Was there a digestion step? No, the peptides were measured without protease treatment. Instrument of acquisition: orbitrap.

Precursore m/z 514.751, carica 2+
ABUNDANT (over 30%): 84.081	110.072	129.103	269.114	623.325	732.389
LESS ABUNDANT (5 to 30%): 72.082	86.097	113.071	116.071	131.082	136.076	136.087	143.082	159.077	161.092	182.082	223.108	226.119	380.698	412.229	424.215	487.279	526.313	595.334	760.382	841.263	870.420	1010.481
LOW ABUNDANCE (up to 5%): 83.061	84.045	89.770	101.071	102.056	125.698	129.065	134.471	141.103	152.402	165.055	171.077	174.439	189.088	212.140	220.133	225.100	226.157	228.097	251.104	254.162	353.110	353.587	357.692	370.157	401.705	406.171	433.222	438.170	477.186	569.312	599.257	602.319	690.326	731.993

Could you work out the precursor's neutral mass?
With 1.00728 as the proton mass, (m/z − 1.00728) × 2 = 1027.487 Da.

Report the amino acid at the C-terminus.
Y, that is, tyrosine.

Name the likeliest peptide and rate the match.
* ASPRPNHSY, confident

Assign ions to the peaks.
182.082: y1, 269.114: y2, 406.171: y3, 870.420: y7, 159.077: b2, 412.229: b4, 623.325: b6, 760.382: b7, 380.698: b7++, 424.215: b8++, 251.104: y2-H2O, 599.257: y5-H2O, 131.082: a2, 595.334: a6, 732.389: a7, 225.100: internal HS, 254.162: internal PR, 602.319: internal PRPNH, 110.072: imm H, 136.076: imm Y